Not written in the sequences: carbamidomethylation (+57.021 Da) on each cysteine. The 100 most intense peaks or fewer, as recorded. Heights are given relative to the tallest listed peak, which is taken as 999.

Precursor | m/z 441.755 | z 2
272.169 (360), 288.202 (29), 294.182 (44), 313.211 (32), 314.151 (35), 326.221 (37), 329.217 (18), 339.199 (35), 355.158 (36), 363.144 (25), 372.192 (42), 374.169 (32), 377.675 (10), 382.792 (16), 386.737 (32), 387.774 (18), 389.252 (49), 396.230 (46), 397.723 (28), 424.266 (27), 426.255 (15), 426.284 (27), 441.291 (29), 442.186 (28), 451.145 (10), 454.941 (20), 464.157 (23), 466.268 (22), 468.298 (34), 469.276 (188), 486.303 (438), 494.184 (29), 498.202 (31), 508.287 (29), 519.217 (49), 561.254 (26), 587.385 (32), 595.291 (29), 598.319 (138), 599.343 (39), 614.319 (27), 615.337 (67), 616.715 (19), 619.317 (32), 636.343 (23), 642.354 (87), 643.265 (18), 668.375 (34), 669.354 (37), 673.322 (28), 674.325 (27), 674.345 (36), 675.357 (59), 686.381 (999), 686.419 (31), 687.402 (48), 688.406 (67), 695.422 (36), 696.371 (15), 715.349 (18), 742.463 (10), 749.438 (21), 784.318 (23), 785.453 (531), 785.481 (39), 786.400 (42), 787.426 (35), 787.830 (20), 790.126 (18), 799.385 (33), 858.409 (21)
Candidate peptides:
1. PVAEPTIR, 0.99
Modified residues: none
Formula: C39H67N11O12
Theoretical neutral mass: 881.4971 Da
Matched intensity: 54%
Bonds covered: 6 of 7
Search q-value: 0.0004
Protein match: N-acyl-L-amino acid amidohydrolase (CCNA_02900, A0A0H3CBR1)
Protein positions: 415-422
Protein's organism: Caulobacter vibrioides
Neutral mass: 881.495 Da
Peak labels: 288.202: y2 | 389.252: y3 | 468.298: y4-H2O | 469.276: y4-NH3 | 486.303: y4 | 598.319: y5-NH3 | 615.337: y5 | 668.375: y6-H2O | 669.354: y6-NH3 | 686.381: y6 | 785.453: y7

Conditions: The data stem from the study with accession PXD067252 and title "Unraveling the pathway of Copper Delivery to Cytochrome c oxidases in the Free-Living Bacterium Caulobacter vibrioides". The sample was obtained from Caulobacter vibrioides NA1000. The sample: strain: NA1000; material: whole cells. The enzyme used for digestion was trypsin. Data were collected on timsTOF Pro.